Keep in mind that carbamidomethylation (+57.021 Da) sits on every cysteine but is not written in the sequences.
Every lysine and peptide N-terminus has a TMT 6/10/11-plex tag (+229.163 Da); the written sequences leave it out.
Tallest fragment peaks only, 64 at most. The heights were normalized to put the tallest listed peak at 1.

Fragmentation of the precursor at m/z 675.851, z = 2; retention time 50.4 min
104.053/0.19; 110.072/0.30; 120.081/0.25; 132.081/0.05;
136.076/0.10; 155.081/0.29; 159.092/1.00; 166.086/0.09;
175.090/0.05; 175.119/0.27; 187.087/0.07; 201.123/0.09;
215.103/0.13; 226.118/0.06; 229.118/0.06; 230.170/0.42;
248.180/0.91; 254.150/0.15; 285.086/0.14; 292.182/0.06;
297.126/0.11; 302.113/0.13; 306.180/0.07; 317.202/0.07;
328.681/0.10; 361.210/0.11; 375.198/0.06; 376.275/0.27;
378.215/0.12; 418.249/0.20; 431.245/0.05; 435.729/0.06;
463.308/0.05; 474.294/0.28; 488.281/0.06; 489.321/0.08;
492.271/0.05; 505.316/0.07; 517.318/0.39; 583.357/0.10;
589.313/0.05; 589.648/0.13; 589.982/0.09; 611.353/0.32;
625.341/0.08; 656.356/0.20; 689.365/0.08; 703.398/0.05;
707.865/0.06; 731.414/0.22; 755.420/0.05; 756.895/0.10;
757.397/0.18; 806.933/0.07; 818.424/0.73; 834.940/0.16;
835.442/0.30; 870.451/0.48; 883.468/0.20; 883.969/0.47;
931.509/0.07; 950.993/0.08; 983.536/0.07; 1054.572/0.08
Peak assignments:
166.086 y1 +F
297.126 y2 +M
431.245 b2 +NS
656.356 b5 +PGA
755.420 b6 +V
870.451 b7 +D
983.536 b8 +I
1054.572 b9 +A
104.053 M immonium
120.081 F immonium
230.170 tag ion
Proposed sequence: NSPGAVDIAMF
Confidence in the match: 90%
Elemental formula: C57[13C]4H96N13[15N]O18S | Monoisotopic mass: 1349.6852 Da | Matched intensity: 17% | Cleavages seen: 7 of 10 | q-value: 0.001 | From protein: Type I-E CRISPR-associated protein Cas7/Cse4/CasC (cas7e, A0ABX6ND85) | Position in protein: 192-202 | Species: Oceanidesulfovibrio marinus | Peptide ends: one end was not made by the enzyme | Order not shown by the fragments: N1-S2, P3-A5

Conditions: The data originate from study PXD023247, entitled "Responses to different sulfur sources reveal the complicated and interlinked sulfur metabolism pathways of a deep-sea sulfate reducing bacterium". The sample under study is from Oceanidesulfovibrio marinus. Protease used: trypsin. The measurements used Q Exactive Plus as the mass spectrometer and HCD for fragmentation.